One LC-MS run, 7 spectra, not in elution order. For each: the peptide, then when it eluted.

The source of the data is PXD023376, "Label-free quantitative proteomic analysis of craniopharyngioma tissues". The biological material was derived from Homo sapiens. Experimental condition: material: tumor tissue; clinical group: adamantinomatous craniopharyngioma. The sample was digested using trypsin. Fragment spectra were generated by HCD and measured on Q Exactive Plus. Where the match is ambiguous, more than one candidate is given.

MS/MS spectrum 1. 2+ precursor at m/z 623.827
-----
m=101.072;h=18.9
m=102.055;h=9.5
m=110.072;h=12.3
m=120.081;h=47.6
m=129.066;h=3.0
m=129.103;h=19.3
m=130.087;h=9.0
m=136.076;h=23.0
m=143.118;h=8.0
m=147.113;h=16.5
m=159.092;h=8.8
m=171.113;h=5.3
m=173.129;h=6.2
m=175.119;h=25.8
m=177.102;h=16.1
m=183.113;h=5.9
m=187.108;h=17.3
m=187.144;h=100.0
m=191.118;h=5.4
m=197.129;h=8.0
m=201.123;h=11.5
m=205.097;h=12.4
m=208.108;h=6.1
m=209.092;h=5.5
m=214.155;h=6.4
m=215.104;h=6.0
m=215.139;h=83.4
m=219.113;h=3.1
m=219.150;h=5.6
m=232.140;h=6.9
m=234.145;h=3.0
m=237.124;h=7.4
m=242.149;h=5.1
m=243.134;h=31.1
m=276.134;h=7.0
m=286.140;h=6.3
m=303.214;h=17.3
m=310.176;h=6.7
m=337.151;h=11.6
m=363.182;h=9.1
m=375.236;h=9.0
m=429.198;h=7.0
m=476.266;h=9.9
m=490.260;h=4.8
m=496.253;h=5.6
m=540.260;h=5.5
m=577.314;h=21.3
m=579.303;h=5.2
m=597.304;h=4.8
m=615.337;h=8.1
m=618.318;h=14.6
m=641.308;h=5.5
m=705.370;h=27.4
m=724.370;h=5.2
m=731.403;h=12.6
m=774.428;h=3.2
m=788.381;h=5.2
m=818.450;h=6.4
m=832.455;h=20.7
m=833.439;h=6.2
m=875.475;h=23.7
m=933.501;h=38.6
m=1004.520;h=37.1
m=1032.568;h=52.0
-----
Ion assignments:
- 175.119: y1
- 232.140: y2
- 363.182: y3
- 476.266: y4
- 577.314: y5
- 705.370: y6
- 818.450: y7
- 875.475: y8
- 1004.520: y9
- 243.134: b2
- 429.198: b4
- 215.139: a2
- 101.072: imm. Q
- 102.055: imm. E
Rank 1: LEEGIQTLMGR (99%)
Retention time: 88.2 min

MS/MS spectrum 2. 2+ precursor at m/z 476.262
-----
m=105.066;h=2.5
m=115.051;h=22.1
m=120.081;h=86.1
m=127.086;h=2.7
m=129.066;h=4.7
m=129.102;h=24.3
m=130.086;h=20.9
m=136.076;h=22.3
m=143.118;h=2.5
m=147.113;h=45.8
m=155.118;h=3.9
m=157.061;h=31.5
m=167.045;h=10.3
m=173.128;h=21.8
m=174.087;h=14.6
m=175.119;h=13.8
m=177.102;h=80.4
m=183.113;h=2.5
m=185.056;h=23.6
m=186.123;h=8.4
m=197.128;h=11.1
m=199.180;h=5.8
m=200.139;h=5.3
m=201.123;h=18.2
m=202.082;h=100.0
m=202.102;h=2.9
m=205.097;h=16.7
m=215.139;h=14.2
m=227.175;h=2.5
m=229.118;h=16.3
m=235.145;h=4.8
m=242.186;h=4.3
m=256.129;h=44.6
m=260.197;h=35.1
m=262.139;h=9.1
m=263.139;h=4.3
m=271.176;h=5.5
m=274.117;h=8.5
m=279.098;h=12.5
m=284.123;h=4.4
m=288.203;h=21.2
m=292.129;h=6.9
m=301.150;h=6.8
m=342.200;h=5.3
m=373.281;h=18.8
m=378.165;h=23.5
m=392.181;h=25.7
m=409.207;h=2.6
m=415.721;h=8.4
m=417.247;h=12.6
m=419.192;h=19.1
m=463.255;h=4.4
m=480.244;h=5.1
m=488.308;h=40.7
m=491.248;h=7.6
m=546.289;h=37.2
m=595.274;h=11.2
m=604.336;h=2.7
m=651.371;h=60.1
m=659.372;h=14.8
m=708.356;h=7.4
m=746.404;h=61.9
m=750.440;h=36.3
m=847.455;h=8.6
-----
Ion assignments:
- 147.113: y1
- 260.197: y2
- 373.281: y3
- 488.308: y4
- 651.371: y5
- 750.440: y6
- 202.082: b2
- 301.150: b3
- 129.102: y1-H2O
- 130.086: y1-NH3
- 242.186: y2-H2O
- 847.455: y7-NH3
- 185.056: b2-NH3
- 284.123: b3-NH3
- 174.087: a2
- 342.200: internal DLL
- 378.165: internal VYD
- 392.181: internal YDL
- 491.248: internal VYDL
- 136.076: imm. Y
Rank 1: SNVYDLLK (99%)
Retention time: 81.1 min

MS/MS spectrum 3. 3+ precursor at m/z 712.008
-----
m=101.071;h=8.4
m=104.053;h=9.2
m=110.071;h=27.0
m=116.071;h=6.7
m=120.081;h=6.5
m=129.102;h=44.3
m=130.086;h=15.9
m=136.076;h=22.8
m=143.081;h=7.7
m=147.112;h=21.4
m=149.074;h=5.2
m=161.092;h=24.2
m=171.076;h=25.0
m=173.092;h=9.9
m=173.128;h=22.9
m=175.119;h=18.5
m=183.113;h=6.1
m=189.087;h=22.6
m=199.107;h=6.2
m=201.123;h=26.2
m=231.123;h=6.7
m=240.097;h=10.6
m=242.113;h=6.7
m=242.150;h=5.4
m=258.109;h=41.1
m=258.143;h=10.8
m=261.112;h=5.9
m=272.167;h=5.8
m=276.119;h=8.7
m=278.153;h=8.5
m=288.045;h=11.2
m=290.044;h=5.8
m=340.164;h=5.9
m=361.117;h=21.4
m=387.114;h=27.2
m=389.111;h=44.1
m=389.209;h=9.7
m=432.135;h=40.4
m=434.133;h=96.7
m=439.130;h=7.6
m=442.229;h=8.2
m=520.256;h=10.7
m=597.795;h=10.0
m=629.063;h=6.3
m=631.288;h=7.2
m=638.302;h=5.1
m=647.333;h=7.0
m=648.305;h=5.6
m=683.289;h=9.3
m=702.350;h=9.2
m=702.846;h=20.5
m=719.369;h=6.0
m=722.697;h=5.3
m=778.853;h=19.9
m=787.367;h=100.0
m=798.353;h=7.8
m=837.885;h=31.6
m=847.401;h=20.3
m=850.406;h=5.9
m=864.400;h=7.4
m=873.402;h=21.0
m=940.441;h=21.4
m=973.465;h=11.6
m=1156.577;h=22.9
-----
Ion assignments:
- 147.112: y1
- 520.256: y4
- 648.305: y5
- 847.401: y7
- 787.367: y13++
- 837.885: y14++
- 973.465: y17++
- 189.087: b2
- 276.119: b3
- 873.402: b16++
- 129.102: y1-H2O
- 130.086: y1-NH3
- 258.143: y2-NH3
- 631.288: y5-NH3
- 778.853: y13-NH3++
- 171.076: b2-H2O
- 258.109: b3-H2O
- 442.229: b5-H2O
- 864.400: b16-H2O++
- 161.092: a2
- 101.071: imm. Q
- 104.053: imm. M
Rank 1: TSSLATPEDKEQAQQMNQK (99%)
Retention time: 25.1 min

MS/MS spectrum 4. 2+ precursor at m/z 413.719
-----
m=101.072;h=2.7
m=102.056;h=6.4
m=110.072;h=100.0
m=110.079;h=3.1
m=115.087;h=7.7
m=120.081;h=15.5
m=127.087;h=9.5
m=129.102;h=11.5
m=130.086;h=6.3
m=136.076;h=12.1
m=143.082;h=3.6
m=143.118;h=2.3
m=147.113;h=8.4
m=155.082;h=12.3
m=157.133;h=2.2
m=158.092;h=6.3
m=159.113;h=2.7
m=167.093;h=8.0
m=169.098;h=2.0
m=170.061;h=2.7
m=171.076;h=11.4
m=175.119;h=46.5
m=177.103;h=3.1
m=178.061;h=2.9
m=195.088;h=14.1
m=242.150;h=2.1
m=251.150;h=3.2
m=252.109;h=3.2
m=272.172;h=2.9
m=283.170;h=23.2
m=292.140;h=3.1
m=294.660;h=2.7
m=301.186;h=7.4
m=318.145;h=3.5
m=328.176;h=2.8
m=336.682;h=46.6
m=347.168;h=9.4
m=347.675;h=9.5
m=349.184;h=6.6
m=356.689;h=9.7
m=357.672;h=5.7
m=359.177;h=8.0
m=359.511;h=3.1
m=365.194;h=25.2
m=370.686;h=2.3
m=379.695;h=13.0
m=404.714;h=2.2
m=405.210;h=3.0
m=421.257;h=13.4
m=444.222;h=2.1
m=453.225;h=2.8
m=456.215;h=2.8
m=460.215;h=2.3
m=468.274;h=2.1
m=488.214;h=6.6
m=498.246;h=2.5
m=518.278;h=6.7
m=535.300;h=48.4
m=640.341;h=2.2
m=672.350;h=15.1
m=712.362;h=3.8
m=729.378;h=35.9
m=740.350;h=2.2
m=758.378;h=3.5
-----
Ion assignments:
- 175.119: y1
- 421.257: y3
- 535.300: y4
- 672.350: y5
- 336.682: y5++
- 729.378: y6
- 365.194: y6++
- 155.082: b2
- 292.140: b3
- 158.092: y1-NH3
- 518.278: y4-NH3
- 127.087: a2
- 404.714: prec-H2O++
- 405.210: prec-NH3++
- 167.093: internal GH-CO
- 195.088: internal GH
- 252.109: internal HN
- 498.246: internal HNFV
- 110.072: imm. H
- 120.081: imm. F
Rank 1: PGHNFVR (95%)
Retention time: 18.6 min

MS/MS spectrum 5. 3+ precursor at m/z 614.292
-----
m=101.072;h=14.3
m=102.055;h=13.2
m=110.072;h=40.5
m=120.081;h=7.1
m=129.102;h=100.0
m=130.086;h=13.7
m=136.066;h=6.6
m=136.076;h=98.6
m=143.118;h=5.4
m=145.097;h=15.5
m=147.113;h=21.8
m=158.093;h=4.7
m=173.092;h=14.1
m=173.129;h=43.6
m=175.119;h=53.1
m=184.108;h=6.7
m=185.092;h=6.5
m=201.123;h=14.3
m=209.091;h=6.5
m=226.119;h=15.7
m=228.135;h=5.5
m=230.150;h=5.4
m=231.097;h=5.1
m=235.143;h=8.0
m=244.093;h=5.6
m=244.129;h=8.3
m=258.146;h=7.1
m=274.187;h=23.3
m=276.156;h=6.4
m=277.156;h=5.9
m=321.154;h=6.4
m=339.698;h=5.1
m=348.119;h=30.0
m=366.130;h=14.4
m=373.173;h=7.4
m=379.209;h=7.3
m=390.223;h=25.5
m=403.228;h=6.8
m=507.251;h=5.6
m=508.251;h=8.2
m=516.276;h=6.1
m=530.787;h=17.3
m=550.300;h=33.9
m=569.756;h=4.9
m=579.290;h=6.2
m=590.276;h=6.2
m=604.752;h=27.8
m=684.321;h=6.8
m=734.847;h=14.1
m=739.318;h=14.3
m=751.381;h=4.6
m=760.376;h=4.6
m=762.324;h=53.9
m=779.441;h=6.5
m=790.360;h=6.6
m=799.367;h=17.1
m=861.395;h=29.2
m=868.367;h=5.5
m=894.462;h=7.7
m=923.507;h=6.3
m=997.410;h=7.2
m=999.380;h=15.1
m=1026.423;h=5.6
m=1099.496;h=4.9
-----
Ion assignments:
- 175.119: y1
- 274.187: y2
- 403.228: y3
- 550.300: y4
- 339.698: y5++
- 779.441: y6
- 390.223: y6++
- 894.462: y7
- 684.321: y11++
- 734.847: y12++
- 799.367: y13++
- 244.129: b2
- 373.173: b3
- 158.093: y1-NH3
- 790.360: y13-H2O++
- 226.119: b2-H2O
- 102.055: imm. E
- 120.081: imm. F
Rank 1: DKETTENEN[+0.9840]TKFEVR (95%)
Retention time: 24.5 min

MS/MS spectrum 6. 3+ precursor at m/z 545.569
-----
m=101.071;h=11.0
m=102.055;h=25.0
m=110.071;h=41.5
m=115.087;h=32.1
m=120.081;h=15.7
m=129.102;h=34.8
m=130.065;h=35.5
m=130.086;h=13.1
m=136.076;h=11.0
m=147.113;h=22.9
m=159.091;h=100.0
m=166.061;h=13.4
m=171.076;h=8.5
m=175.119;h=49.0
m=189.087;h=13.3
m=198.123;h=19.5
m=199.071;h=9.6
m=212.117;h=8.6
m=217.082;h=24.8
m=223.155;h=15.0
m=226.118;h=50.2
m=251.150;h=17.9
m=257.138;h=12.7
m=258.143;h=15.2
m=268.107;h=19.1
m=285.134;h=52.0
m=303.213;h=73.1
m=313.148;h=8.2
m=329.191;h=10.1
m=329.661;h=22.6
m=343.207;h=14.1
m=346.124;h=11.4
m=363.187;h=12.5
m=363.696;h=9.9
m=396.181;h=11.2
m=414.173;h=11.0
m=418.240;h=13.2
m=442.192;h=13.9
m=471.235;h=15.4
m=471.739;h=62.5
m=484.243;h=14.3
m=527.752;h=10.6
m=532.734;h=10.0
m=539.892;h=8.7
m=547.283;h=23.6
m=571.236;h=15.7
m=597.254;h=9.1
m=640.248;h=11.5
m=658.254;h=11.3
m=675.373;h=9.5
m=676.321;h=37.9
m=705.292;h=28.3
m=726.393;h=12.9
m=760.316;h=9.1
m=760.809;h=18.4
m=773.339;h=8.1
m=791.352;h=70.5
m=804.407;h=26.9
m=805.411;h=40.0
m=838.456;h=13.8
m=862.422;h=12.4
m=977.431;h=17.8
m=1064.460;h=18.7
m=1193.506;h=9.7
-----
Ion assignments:
- 175.119: y1
- 303.213: y2
- 418.240: y3
- 547.283: y4
- 676.321: y5
- 791.352: y6
- 396.181: y6++
- 977.431: y7
- 1064.460: y8
- 532.734: y8++
- 1193.506: y9
- 597.254: y9++
- 705.292: y11++
- 226.118: b2
- 313.148: b3
- 442.192: b4
- 571.236: b5
- 329.661: y5-H2O++
- 773.339: y6-H2O
- 760.316: y12-H2O++
- 760.809: y12-NH3++
- 198.123: a2
- 539.892: prec-NH3+++
- 189.087: internal SE-CO
- 199.071: internal SE-H2O
- 217.082: internal SE
- 346.124: internal SEE
- 101.071: imm. Q
- 102.055: imm. E
- 159.091: imm. W
Rank 1: PQSEESWDEEDKR (99%)
Retention time: 22.3 min

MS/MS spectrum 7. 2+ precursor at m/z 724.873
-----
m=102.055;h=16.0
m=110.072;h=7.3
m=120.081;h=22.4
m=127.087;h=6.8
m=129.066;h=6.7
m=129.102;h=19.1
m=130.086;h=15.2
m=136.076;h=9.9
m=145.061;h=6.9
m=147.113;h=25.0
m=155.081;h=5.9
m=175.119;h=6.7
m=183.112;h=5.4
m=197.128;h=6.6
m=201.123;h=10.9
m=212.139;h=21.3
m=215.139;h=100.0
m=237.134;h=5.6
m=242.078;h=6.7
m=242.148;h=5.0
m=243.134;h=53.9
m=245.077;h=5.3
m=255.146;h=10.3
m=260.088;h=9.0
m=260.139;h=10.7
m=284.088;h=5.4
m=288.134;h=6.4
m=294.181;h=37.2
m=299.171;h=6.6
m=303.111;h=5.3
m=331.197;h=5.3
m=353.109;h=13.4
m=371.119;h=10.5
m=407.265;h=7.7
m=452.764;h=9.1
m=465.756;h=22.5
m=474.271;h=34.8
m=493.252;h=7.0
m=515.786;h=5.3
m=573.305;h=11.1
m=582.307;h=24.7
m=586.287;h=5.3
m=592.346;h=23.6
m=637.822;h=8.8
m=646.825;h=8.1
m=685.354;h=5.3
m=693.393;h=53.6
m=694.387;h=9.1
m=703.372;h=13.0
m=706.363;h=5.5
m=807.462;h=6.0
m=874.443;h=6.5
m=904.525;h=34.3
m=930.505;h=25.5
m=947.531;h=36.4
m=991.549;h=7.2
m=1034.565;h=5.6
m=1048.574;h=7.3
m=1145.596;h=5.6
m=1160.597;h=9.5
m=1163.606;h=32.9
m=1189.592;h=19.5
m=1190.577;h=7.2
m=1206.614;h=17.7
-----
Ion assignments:
- 147.113: y1
- 294.181: y2
- 407.265: y3
- 592.346: y5
- 693.393: y6
- 947.531: y8
- 474.271: y8++
- 1034.565: y9
- 1206.614: y11
- 243.134: b2
- 129.102: y1-H2O
- 130.086: y1-NH3
- 930.505: y8-NH3
- 465.756: y8-NH3++
- 1189.592: y11-NH3
- 215.139: a2
- 145.061: internal GS
- 242.078: internal DGS-H2O
- 242.148: internal QI
- 245.077: internal ED
- 255.146: internal PR[+0.9840]
- 260.088: internal DGS
- 299.171: internal GQI
- 102.055: imm. E
- 120.081: imm. F
Rank 1: LEDGSPR[+0.9840]TGQIFK (90%)
Retention time: 56.7 min